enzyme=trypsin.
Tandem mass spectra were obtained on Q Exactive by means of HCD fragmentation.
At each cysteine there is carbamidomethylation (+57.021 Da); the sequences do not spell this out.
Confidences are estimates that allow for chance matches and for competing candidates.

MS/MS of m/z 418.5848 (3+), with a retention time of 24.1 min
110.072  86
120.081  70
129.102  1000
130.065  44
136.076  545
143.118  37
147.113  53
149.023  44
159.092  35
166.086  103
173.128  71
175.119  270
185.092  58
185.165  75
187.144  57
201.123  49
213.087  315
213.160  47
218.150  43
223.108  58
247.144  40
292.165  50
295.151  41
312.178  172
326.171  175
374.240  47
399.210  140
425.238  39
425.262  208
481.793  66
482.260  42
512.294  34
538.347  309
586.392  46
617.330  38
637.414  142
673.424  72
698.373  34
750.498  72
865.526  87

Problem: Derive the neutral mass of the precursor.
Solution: The expression (m/z − 1.00728) × 3 evaluates to 1252.733 Da.

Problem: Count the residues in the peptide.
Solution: 10 residues long.

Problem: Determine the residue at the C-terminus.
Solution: The residue is arginine (R).

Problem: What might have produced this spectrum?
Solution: YKPDIVLLHR - 98%

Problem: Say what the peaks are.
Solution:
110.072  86 imm H
120.081  70 ?
129.102  1000 ?
130.065  44 ?
136.076  545 imm Y
143.118  37 ?
147.113  53 ?
149.023  44 ?
159.092  35 ?
166.086  103 ?
173.128  71 ?
175.119  270 y1
185.092  58 int(PD-CO)
185.165  75 int(IV-CO)
187.144  57 ?
201.123  49 ?
213.087  315 int(PD)
213.160  47 int(IV)
218.150  43 ?
223.108  58 ?
247.144  40 ?
292.165  50 b2
295.151  41 y2-NH3
312.178  172 y2
326.171  175 int(PDI)
374.240  47 ?
399.210  140 ?
425.238  39 int(PDIV)
425.262  208 y3
481.793  66 y8^2
482.260  42 ?
512.294  34 ?
538.347  309 y4
586.392  46 ?
617.330  38 b5
637.414  142 y5
673.424  72 ?
698.373  34 ?
750.498  72 y6
865.526  87 y7